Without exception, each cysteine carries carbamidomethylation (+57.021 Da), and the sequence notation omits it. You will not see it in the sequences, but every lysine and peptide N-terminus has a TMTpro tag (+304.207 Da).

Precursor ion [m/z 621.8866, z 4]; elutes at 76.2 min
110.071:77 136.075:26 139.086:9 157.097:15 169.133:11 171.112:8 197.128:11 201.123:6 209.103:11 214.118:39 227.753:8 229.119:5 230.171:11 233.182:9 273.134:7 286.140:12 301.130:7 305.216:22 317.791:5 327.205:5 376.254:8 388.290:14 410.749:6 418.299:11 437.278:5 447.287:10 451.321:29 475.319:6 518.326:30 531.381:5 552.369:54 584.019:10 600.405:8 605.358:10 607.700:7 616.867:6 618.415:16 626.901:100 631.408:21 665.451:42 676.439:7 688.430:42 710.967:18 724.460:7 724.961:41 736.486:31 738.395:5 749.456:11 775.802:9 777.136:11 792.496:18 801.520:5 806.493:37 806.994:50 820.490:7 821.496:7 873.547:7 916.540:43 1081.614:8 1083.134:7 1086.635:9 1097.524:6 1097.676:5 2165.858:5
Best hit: LLSMAKPVYHAITK
Match probability: 0.99
Precursor error: +2.1 ppm | Cleavages seen: 12 of 13 | Taxon: Homo sapiens | Precursor neutral mass: 2483.517 Da | Order taken from the database: P7-V8
Identified fragments: y1 at 451.321, y2 at 552.369, y3 at 665.451, y4 at 736.486, y5 at 873.547, y5 2+ at 437.278, y8 2+ at 616.867, b1 at 418.299, b2 at 531.381, b3 at 618.415, b4 at 749.456, b5 at 820.490, b6 2+ at 626.901, b8 2+ at 724.961, b9 2+ at 806.493, b3-H2O at 600.405, a5 at 792.496, internal PV-CO at 169.133, internal PV at 197.128, internal LS at 201.123, internal HA at 209.103, internal YH-CO at 273.134, internal YH at 301.130, immonium H at 110.071, immonium Y at 136.075, intact tag at 305.216, b9 2+ iso1 at 806.994, b5 iso1 at 821.496

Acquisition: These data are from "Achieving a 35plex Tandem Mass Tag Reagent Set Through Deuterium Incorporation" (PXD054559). The analysed material came from Homo sapiens. Sample details: material: cells. Protein digestion was performed with trypsin. Spectra were acquired by HCD fragmentation.